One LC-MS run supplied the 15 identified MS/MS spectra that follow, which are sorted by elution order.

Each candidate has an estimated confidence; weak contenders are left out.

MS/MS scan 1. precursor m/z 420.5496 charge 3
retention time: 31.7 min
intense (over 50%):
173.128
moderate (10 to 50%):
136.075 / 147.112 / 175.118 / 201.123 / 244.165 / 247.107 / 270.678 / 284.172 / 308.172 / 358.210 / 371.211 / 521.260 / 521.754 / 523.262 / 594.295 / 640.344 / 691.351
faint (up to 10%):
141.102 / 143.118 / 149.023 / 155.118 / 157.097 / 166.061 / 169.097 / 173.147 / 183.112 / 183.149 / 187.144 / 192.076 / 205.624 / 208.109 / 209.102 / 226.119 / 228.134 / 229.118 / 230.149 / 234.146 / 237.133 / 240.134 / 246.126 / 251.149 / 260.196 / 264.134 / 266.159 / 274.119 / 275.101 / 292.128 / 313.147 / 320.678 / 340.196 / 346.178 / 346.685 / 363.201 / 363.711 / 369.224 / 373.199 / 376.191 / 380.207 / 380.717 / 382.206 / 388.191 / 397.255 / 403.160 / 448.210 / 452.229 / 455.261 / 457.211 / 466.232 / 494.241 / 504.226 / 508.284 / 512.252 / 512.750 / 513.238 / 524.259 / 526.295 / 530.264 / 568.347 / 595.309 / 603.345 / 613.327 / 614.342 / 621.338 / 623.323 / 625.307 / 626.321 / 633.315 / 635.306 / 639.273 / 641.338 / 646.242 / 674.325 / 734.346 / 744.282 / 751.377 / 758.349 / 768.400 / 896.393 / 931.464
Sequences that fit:
#1 TVQYQNELHK, probability 99%
Peaks accounted for:
136.075 imm Y
147.112 y1
173.128 a2
183.112 b2-18
201.123 b2
266.159 y2-18
284.172 y2
320.678 y5(2+)
376.191 y6-17(2+)
397.255 y3
466.232 y7(2+)
508.284 y4-18
521.260 y8-18(2+)
521.754 y8-17(2+)
526.295 y4
530.264 y8(2+)
640.344 y5
734.346 b6
751.377 y6-17
768.400 y6
931.464 y7

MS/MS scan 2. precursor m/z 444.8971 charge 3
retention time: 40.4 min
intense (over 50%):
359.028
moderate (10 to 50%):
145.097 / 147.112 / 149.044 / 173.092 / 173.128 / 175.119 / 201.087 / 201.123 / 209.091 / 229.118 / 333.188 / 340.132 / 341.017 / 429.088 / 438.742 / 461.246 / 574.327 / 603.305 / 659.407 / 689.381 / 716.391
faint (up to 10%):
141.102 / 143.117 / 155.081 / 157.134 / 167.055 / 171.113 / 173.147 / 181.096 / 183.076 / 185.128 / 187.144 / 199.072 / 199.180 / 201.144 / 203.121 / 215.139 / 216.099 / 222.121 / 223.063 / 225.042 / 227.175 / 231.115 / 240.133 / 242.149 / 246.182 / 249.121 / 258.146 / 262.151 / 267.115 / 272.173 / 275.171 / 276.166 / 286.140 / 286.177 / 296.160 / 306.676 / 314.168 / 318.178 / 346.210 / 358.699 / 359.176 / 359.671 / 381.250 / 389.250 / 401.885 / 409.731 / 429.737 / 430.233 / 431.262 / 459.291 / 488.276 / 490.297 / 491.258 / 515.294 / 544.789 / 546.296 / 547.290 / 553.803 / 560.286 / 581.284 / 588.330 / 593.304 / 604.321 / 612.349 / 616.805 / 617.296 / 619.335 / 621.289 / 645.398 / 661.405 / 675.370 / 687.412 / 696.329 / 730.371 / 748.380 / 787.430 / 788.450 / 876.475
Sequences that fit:
#1 EPMVKEETLTR, probability 90%
Peaks accounted for:
175.119 y1
209.091 b2-18
276.166 y2
340.132 b3-18
389.250 y3
401.885 y10(3+)
429.737 y7-18(2+)
430.233 y7-17(2+)
438.742 y7(2+)
488.276 y8(2+)
490.297 y4
544.789 y9-18(2+)
619.335 y5
730.371 y6-18
748.380 y6
876.475 y7
Further peaks fit a co-eluting peptide: EALLQASR (2+), giving b2 201.087, y2 262.151, b3 314.168, y3 333.188, y4 461.246, y5 574.327, y6 687.412

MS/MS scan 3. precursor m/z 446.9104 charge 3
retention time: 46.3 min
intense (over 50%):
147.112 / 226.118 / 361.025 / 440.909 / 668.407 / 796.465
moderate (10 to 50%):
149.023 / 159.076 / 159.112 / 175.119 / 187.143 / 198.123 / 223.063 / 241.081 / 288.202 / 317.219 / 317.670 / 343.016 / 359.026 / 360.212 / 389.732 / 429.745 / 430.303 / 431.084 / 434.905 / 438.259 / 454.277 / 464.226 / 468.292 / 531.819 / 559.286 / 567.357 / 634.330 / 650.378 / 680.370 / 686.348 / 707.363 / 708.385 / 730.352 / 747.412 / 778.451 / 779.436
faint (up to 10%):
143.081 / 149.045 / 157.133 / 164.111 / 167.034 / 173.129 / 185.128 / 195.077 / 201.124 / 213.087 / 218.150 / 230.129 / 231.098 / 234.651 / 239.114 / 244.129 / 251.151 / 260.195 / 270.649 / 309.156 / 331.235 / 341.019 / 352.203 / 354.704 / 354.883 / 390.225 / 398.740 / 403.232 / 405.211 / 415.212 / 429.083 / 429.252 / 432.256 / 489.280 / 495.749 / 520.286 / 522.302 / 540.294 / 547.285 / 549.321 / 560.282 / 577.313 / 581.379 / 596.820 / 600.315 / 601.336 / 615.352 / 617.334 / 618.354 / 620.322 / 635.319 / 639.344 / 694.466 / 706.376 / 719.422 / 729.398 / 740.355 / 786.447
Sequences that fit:
#1 EEEEKLLHLAK, probability 90%
Peaks accounted for:
147.112 y1
201.124 y2-17
218.150 y2
231.098 a2
234.651 y4(2+)
241.081 b2-18
331.235 y3
440.909 parent-18(3+)
468.292 y4
495.749 b8-18(2+)
531.819 y9-18(2+)
581.379 y5
596.820 b10(2+)
694.466 y6
740.355 b6-18

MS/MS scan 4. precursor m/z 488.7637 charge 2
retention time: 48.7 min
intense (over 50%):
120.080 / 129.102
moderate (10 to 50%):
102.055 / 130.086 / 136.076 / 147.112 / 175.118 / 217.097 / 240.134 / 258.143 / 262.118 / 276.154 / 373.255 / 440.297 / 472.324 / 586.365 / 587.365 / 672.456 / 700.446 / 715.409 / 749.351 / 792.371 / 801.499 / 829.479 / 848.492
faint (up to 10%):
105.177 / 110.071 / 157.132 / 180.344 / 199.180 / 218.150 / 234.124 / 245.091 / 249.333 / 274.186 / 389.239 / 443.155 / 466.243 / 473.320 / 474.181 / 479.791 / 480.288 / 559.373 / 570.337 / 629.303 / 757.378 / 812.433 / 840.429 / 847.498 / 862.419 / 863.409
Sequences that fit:
#1 FNENVVVR, probability 99%
Peaks accounted for:
102.055 imm E
120.080 imm F
175.118 y1
234.124 a2
245.091 b2-17
262.118 b2
274.186 y2
373.255 y3
472.324 y4
586.365 y5
715.409 y6
Further peaks fit a co-eluting peptide: RVAIFIEK (2+), giving y1 147.112, y2 276.154, y3 389.239, b4 440.297, b5 587.365, b6 700.446

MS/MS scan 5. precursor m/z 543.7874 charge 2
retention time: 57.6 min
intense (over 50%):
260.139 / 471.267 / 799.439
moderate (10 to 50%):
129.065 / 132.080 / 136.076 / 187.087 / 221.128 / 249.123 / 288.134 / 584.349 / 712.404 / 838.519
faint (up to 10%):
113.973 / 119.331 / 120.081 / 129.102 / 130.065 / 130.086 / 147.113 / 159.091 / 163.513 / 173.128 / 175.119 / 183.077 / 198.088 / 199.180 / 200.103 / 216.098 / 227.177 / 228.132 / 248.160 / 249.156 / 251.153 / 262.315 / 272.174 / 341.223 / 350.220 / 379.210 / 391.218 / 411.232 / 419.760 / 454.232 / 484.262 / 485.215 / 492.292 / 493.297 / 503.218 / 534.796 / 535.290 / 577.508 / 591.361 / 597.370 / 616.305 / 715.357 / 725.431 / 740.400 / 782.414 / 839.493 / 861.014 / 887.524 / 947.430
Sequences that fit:
#1 TWSQLPGAAR, probability 99%
Peaks accounted for:
129.065 GA internal
159.091 imm W
175.119 y1
198.088 SQ-18 internal
200.103 GAA internal
216.098 SQ internal
260.139 a2
288.134 b2
391.218 y8-18(2+)
454.232 y5-17
471.267 y5
484.262 y9-18(2+)
485.215 b4-18
503.218 b4
584.349 y6
616.305 b5
712.404 y7
782.414 y8-17
799.439 y8

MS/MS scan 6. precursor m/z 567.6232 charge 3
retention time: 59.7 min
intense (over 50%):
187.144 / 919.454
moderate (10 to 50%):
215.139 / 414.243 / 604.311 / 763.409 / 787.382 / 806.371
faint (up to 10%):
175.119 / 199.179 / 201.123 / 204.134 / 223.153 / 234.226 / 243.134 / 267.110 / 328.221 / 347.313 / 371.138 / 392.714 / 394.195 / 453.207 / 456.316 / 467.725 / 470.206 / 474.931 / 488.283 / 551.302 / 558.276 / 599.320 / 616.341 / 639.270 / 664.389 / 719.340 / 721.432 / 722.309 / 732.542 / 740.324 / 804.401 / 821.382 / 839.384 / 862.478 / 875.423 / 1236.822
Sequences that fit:
#1 HEVSGETVVFQGGGLGK, probability 99%
Peaks accounted for:
204.134 y2
267.110 b2
453.207 b4
488.283 y6
599.320 y7-17
616.341 y7
639.270 b6
722.309 b7-18
740.324 b7
763.409 y8
821.382 b8-18
839.384 b8
862.478 y9
Further peaks fit a co-eluting peptide: TLISDPC[Carbamidomethyl]SIK (2+), giving b2 215.139, b3 328.221, y5 604.311, y6 719.340, y7 806.371, y8 919.454

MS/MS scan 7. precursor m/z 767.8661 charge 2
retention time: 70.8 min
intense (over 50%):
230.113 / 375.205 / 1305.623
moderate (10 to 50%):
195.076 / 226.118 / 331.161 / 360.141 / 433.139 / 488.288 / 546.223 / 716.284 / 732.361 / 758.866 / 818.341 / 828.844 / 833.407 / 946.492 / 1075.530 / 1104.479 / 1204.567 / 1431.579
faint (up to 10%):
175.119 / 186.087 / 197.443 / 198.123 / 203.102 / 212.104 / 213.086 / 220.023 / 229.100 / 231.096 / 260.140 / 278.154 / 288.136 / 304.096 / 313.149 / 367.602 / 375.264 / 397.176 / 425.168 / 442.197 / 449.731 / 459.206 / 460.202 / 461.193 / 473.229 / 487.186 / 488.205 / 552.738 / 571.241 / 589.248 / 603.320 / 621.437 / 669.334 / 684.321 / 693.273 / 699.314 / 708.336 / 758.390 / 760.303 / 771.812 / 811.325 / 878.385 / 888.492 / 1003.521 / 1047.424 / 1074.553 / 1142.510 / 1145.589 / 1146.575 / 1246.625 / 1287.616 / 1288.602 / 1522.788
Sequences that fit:
#1 TQTEEITEDIPMK, probability 99%
Peaks accounted for:
203.102 TE-28 internal
212.104 b2-18
213.086 b2-17
229.100 PM internal
230.113 b2
231.096 TE internal
260.140 y2-18
278.154 y2
313.149 b3-18
331.161 b3
360.141 TEE internal
375.205 y3
442.197 b4-18
459.206 ITED internal
460.202 b4
488.288 y4
571.241 b5-18
589.248 b5
603.320 y5
684.321 b6-18
708.336 y12-18(2+)
732.361 y6
758.866 parent-18(2+)
833.407 y7
946.492 y8
1075.530 y9
1142.510 b10-18
1204.567 y10
1287.616 y11-18
1288.602 y11-17
1305.623 y11
Further peaks fit a co-eluting peptide: TWTAADTAAQITQR (2+), giving y1 175.119, b2 288.136, y8 888.492, y9 1003.521, y10 1074.553, y11 1145.589

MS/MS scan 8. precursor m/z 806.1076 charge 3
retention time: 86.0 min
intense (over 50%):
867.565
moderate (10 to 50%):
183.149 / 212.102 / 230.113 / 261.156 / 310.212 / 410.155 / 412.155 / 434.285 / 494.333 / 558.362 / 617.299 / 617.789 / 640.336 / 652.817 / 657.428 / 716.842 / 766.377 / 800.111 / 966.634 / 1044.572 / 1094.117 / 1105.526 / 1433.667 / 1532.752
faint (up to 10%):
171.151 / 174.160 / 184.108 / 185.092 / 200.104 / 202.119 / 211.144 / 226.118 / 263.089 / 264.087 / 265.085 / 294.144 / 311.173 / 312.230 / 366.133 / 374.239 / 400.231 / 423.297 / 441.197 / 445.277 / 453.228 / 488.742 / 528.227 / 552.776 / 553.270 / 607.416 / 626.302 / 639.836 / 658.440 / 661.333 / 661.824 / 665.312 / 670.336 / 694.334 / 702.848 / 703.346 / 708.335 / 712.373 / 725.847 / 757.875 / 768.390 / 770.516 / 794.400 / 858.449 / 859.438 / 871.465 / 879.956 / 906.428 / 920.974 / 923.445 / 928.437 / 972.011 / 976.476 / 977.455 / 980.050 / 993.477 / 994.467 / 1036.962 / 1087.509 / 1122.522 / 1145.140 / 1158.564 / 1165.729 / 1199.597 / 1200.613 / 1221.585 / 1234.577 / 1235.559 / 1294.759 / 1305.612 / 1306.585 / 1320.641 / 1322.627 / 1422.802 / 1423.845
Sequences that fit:
#1 QTVESIQHAQEAQVPIVLAINK, probability 99%
Peaks accounted for:
183.149 PI-28 internal
200.104 AQ internal
202.119 a2
211.144 PI internal
212.102 b2-18
230.113 b2
261.156 y2
310.212 VPI internal
311.173 b3-18
374.239 y3
423.297 PIVL internal
434.285 y8(2+)
441.197 b4-17
445.277 y4
453.228 b8-18(2+)
488.742 b9-18(2+)
494.333 PIVLA internal
528.227 b5-17
552.776 b10-18(2+)
553.270 b10-17(2+)
558.362 y5
607.416 PIVLAI internal
617.299 b11-18(2+)
617.789 b11-17(2+)
626.302 b11(2+)
640.336 b6-18
652.817 b12-18(2+)
657.428 y6
661.824 b12(2+)
716.842 b13-18(2+)
725.847 b13(2+)
766.377 b14-18(2+)
768.390 b7-18
770.516 y7
800.111 parent-18(3+)
867.565 y8
906.428 b8-17
920.974 b17-18(2+)
923.445 b8
966.634 y9
976.476 b9-18
977.455 b9-17
980.050 y18(2+)
1044.572 y19(2+)
1094.117 y20(2+)
1105.526 b10-17
1165.729 y11
1234.577 b11-17
1294.759 y12
1305.612 b12-17
1322.627 b12
1433.667 b13-17
1532.752 b14-17

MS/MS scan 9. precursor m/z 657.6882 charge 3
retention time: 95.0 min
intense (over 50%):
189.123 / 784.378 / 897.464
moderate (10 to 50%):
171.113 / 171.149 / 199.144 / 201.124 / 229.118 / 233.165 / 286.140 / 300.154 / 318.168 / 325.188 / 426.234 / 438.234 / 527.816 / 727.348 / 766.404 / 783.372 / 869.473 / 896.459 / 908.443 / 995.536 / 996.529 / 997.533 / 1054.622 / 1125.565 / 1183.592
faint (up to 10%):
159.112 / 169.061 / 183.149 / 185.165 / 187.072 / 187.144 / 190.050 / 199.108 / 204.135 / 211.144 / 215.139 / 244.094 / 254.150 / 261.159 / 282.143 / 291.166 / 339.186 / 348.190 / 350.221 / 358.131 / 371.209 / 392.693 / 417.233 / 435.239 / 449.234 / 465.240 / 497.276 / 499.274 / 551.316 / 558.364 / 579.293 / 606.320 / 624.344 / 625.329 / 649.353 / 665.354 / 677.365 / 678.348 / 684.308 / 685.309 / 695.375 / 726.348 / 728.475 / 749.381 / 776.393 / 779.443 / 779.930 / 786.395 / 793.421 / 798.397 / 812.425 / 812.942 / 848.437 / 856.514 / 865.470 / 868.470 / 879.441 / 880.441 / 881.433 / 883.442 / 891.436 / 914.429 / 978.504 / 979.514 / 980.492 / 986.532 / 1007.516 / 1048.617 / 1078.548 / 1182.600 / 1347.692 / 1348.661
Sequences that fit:
#1 VVPINTPTAAVDQNLFSGK, probability 90%
Peaks accounted for:
171.149 a2
199.144 b2
204.135 y2
291.166 y3
438.234 y4
551.316 y5
665.354 y6
776.393 y7-17
793.421 y7
908.443 y8
1007.516 y9
1078.548 y10
1347.692 y13

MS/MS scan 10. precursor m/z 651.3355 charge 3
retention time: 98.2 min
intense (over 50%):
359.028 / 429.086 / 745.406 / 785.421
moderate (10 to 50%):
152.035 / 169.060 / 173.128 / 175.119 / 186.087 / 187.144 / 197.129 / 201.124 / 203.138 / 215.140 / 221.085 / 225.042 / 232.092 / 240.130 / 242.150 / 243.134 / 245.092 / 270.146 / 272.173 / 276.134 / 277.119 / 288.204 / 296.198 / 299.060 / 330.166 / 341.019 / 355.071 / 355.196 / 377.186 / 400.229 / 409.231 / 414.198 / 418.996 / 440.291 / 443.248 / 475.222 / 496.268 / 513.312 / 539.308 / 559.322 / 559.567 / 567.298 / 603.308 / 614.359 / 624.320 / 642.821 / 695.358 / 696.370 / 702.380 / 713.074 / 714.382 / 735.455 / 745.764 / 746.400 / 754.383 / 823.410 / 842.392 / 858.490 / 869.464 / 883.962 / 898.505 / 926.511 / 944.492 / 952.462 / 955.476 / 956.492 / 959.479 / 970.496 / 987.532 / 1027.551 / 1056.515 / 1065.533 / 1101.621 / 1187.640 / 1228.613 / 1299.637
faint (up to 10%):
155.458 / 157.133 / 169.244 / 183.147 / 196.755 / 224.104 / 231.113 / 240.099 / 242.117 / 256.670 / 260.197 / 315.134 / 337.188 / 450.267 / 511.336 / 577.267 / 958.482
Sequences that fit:
#1 GQPGSLLAYLEQAGASPHR, probability 99%
Peaks accounted for:
169.060 b2-17
175.119 y1
186.087 b2
409.231 y3
496.268 y4
567.298 y5
624.320 y6
695.358 y7
823.410 y8
869.464 b9-18
883.962 y17(2+)
952.462 y9
1065.533 y10
1228.613 y11
1299.637 y12

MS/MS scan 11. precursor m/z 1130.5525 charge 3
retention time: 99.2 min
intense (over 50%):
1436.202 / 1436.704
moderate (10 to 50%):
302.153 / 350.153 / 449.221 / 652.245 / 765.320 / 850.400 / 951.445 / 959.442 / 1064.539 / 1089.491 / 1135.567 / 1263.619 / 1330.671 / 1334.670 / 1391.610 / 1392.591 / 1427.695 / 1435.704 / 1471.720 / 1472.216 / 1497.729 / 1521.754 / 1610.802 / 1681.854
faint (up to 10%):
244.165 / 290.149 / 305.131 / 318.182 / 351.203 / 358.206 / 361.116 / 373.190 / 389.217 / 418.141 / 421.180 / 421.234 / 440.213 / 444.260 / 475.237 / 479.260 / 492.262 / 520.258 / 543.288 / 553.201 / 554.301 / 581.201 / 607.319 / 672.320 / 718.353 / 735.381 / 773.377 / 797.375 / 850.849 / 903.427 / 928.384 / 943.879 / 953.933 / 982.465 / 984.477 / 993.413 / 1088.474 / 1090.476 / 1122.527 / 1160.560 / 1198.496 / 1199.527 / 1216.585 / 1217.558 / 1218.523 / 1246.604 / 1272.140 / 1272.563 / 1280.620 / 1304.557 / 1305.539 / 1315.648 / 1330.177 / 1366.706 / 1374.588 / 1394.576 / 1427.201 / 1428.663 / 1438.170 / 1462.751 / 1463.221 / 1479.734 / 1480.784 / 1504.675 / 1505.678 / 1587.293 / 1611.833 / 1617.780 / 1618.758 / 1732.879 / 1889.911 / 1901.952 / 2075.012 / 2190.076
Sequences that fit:
#1 FAMVAPDVQIEDGKGTILISSEEGETEANNPK, probability 90%
Peaks accounted for:
244.165 y2
350.153 b3
358.206 y3
449.221 b4
492.262 a5
520.258 b5
543.288 y5
773.377 y7
959.442 y9
1088.474 y10
1199.527 y11-18
1304.557 y12
1435.704 y27(2+)
1504.675 y14
1505.678 y14 13C

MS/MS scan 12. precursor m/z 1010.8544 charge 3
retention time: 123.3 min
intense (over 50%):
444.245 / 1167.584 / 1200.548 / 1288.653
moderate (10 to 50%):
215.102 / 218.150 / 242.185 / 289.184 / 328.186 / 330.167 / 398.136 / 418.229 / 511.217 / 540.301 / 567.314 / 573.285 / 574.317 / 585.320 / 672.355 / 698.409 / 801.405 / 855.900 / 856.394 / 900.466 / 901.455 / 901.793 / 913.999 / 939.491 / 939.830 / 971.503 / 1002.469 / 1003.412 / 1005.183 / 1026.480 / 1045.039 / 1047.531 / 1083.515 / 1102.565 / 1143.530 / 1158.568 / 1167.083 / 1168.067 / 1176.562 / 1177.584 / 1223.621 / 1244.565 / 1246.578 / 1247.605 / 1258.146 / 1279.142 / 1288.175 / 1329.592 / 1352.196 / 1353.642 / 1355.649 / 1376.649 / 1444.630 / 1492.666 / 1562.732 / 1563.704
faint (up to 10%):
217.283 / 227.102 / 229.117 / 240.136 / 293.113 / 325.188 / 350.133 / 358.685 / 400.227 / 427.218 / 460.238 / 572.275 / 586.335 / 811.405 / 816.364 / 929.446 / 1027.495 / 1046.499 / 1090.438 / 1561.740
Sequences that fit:
#1 DVIKEIEDFDGLEALRLEGNTVGVEAAK, probability 90%
Peaks accounted for:
215.102 b2
218.150 y2
289.184 y3
328.186 b3
418.229 y4
567.314 b5-18
574.317 y6
585.320 b5
672.355 y13(2+)
698.409 b6
901.793 y25(3+)
913.999 y18(2+)
939.491 y26(3+)
939.830 y26(3+) 13C
971.503 y19(2+)
1005.183 parent-17(3+)
1045.039 y20(2+)
1102.565 y21(2+)
1158.568 y22-17(2+)
1167.083 y22(2+)
1167.584 y22(2+) 13C
1223.621 y23(2+)
1244.565 b11-17
1279.142 y24-18(2+)
1352.196 y25(2+)
Further peaks fit a co-eluting peptide: SLEPLPSSGPDFGALGEEAEFVEVEPEAK (3+), giving b3 330.167, b4 427.218, y4 444.245, b5 540.301, y5 573.285, y8 900.466, y9 1047.531, y11 1247.605, b14 1355.649, y12 1376.649

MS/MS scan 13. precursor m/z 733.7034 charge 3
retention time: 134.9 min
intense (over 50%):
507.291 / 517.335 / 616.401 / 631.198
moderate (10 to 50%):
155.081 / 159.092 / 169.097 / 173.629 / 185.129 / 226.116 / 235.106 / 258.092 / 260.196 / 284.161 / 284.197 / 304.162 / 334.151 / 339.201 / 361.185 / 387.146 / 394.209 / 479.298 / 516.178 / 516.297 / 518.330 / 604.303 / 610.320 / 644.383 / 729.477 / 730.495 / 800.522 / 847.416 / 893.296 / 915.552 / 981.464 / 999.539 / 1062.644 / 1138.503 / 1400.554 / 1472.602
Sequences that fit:
#1 GPAPALPC[Carbamidomethyl]EEDFDALVSAVIK, probability 99%
Peaks accounted for:
155.081 b2
169.097 PA internal
185.129 AL internal
226.116 b3
258.092 PC[Carbamidomethyl] internal
260.196 y2
284.197 ALV internal
394.209 b5
479.298 a6
507.291 b6
516.178 PC[Carbamidomethyl]EE internal
517.335 y5
616.401 y6
631.198 PC[Carbamidomethyl]EED internal
729.477 y7
800.522 y8
915.552 y9

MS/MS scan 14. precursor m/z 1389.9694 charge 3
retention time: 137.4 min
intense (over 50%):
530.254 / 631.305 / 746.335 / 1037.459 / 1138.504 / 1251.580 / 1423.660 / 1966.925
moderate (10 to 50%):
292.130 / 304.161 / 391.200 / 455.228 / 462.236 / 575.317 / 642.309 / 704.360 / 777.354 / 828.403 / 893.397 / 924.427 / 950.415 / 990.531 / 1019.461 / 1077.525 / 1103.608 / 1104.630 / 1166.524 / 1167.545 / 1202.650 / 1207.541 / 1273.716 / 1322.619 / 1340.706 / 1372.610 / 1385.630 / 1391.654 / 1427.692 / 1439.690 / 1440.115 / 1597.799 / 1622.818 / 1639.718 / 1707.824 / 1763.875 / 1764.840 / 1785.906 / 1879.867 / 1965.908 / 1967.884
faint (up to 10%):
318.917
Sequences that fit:
#1 VYQAIEEADFFAIDGEFSGISDGPSVTALTSGFDTPEER, probability 99%
Peaks accounted for:
292.130 YQ internal
304.161 y2
391.200 b3
462.236 b4
530.254 y4
575.317 b5
631.305 y5
704.360 b6
746.335 y6
893.397 y7
950.415 y8
1019.461 b9
1037.459 y9
1138.504 y10
1166.524 b10
1251.580 y11
1322.619 y12
1423.660 y13
1763.875 y17
1965.908 y19
1966.925 y19 13C

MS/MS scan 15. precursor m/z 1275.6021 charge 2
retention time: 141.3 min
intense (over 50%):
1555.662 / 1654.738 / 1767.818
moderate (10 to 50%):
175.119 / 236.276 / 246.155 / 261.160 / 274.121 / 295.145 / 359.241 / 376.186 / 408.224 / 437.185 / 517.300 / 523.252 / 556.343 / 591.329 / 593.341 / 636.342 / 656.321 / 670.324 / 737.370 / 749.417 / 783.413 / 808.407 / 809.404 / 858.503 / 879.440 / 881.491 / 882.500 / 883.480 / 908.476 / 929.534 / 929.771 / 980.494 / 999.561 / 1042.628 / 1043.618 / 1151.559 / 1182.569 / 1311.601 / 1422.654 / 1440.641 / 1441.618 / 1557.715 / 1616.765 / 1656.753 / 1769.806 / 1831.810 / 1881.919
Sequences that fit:
#1 FDLFFILVDEC[Carbamidomethyl]NEVTDYAIAR, probability 90%
Peaks accounted for:
175.119 y1
246.155 y2
261.160 LF internal
295.145 FF internal
359.241 y3
376.186 b3
523.252 b4
593.341 y5
670.324 b5
783.413 b6
809.404 y7
908.476 y8
1151.559 y10
1311.601 y11
1440.641 y12
1555.662 y13
1654.738 y14
1767.818 y15

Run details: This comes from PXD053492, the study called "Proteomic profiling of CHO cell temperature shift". Taxonomy: Cricetulus griseus. The study asks how lowering culture temperature changes the proteome of a monoclonal antibody-producing CHO-K1 cell line. Shake-flask cultures were grown at 37 °C, and after 48 h some flasks were shifted to 31 °C while the others stayed at 37 °C. Cells were sampled for label-free LC-MS/MS proteomics. Sample details: strain: CHO-K1 (monoclonal antibody producing); material: cells; medium: SFM-II; treatment: 37 °C (no shift). Protease for the digest: trypsin. The peptide ions were fragmented by HCD; the mass spectrometer was Orbitrap Eclipse.